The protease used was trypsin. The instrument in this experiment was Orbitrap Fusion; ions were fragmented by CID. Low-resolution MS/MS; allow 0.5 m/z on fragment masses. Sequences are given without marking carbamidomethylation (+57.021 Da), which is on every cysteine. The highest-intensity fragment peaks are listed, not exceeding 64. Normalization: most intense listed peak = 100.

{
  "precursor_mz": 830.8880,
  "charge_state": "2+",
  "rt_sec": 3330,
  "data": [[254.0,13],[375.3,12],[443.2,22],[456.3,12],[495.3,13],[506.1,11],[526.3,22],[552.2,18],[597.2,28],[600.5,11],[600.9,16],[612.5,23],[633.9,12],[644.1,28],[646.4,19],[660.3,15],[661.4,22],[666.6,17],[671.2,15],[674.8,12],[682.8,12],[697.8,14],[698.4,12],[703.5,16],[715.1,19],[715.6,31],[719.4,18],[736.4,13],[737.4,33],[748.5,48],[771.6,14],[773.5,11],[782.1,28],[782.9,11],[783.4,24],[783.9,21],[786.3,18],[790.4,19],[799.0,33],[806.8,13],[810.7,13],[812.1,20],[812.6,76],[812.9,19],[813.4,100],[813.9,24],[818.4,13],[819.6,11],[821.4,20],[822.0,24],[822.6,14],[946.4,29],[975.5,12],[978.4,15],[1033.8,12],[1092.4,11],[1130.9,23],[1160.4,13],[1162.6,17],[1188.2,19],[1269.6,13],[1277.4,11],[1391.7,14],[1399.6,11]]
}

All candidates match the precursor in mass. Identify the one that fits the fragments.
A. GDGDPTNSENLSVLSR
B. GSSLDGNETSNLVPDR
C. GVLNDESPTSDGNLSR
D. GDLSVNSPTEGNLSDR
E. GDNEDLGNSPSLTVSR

C fits best. Series b and y, matched ions: 3 for A, 2 for B, 11 for C, 2 for D and 3 for E.

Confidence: 99%
Ions assigned:
| m/z | ion |
|---|---|
| 375.3 | y(3) |
| 600.5 | a(6) |
| 661.4 | y(6) |
| 698.4 | b(7)-NH3 |
| 715.6 | b(7) |
| 748.5 | y(7) |
| 812.6 | b(8) |
| 822.0 | p-H2O++ |
| 946.4 | y(9) |
| 1033.8 | y(10) |
| 1162.6 | y(11) |
| 1269.6 | b(13)-NH3 |
| 1391.7 | y(13) |
| 1399.6 | b(14) |